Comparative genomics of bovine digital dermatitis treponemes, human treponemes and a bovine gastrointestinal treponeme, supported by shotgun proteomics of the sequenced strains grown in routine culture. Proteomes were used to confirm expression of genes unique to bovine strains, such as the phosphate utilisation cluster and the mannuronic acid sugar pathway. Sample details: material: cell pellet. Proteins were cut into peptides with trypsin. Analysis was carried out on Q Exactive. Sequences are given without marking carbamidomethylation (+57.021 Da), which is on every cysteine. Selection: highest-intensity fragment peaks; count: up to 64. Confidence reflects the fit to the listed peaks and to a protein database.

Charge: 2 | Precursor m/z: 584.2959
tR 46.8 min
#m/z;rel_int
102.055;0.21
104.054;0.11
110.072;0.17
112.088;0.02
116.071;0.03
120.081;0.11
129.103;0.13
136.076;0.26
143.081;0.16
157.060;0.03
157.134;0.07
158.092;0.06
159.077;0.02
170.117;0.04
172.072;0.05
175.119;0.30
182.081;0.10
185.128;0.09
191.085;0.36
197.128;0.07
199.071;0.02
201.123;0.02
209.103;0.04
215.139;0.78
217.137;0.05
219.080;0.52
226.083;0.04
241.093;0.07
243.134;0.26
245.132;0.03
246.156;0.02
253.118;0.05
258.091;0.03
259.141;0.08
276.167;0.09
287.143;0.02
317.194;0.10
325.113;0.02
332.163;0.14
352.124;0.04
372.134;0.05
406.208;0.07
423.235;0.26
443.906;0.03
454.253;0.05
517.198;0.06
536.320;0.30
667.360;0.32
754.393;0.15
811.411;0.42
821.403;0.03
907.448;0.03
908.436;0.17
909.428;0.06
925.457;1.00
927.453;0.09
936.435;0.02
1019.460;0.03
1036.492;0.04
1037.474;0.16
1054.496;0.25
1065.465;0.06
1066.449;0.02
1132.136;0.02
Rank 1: LENGSMLFTR
Probability: 99%
Other contenders: none found
Modified residues: none
Monoisotopic mass: 1166.5754 Da
Share of listed intensity explained: 74%
Bonds covered: 9 of 9
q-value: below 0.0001
Precursor neutral mass: 1166.577 Da
Ions assigned: 102.055 = imm. E; 104.054 = imm. M; 112.088 = imm. R-NH3; 120.081 = imm. F; 158.092 = y1-NH3; 172.072 = int. NG; 175.119 = y1; 191.085 = int. SM-CO; 215.139 = a2; 217.137 = int. ML-CO; 219.080 = int. SM; 243.134 = b2; 245.132 = int. ML; 259.141 = y2-NH3; 276.167 = y2; 332.163 = int. SML; 406.208 = y7++; 423.235 = y3; 536.320 = y4; 667.360 = y5; 754.393 = y6; 811.411 = y7; 907.448 = y8-H2O; 908.436 = y8-NH3; 925.457 = y8; 1036.492 = y9-H2O; 1037.474 = y9-NH3; 1054.496 = y9